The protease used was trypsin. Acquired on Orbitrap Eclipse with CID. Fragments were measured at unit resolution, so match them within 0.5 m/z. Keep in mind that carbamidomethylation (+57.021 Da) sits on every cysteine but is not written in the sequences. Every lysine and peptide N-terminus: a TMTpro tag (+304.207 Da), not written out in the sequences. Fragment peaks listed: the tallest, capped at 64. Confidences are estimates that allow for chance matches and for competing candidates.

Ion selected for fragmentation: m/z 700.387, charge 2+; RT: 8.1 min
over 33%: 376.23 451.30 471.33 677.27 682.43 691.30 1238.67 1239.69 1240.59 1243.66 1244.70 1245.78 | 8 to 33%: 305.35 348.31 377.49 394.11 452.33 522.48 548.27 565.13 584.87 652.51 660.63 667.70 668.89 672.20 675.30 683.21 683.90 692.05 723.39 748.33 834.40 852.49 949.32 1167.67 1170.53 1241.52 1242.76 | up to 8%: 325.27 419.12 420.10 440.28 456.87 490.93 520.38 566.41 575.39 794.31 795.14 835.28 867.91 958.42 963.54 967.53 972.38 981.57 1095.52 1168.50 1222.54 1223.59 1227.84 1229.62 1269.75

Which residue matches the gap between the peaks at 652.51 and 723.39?
The spacing comes out at 70.88. That corresponds to alanine (A), residue mass 71.04.

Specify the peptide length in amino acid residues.
The peptide is 7 residues long.

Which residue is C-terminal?
K (lysine).

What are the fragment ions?
  419.12 b1+
  451.30 y1+
  452.33 y1+ isotope
  520.38 a2+
  548.27 b2+
  652.51 y3+
  677.27 b3+
  691.30 precursor-H2O++
  723.39 y4+
  748.33 b4+
  834.40 y5-H2O+
  852.49 y5+
  949.32 b6+
  963.54 y6-H2O+
  981.57 y6+

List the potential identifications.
{"NEEASNK": 0.99}

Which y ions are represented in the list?
y1, y3, y4, y5 and y6.

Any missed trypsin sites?
Zero.

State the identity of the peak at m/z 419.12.
The m/z 419.12 peak is b1+, meaning the first residue (N), charge 1+.

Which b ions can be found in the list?
b1, b2, b3, b4 and b6.